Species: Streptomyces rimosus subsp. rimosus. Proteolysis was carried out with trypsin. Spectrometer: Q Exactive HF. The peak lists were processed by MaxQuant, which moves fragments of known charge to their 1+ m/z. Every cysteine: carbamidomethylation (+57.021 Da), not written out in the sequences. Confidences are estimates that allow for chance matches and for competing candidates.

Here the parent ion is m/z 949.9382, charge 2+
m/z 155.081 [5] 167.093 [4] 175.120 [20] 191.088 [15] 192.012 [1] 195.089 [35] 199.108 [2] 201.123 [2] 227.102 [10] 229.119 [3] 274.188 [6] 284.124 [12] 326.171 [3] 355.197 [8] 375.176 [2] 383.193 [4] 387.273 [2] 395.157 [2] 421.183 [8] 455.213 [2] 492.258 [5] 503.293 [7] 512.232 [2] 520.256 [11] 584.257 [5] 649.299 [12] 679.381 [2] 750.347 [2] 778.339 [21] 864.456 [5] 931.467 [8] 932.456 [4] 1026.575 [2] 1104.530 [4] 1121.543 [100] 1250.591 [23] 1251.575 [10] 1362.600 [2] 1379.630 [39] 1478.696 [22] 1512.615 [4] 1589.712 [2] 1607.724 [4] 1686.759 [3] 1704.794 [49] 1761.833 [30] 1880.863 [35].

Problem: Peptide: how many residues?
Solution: Length: 16 residues.

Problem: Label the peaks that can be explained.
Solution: [(1121.54, "y9"), (1704.79, "y14"), (1379.63, "y11"), (195.09, "b2"), (1761.83, "y15"), (1250.59, "y10"), (1478.70, "y12"), (778.34, "b7"), (175.12, "y1"), (649.30, "b6"), (284.12, "internal-GPE"), (520.26, "b5"), (227.10, "internal-PE"), (421.18, "b4"), (274.19, "y2"), (864.46, "y7"), (492.26, "a5"), (155.08, "internal-GP"), (584.26, "internal-PEVEE"), (1104.53, "y9-NH3"), (1512.62, "b13"), (167.09, "a2"), (1607.72, "y13"), (383.19, "internal-GPEV"), (326.17, "internal-PEV"), (229.12, "internal-EV"), (679.38, "y5"), (199.11, "internal-PE-CO"), (1589.71, "y13-H2O"), (455.21, "internal-PEVE"), (750.35, "a7"), (201.12, "internal-EV-CO"), (1362.60, "y11-NH3"), (387.27, "y3")]

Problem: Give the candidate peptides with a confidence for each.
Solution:
  HGPEVEEPCGQYEIVR - near certain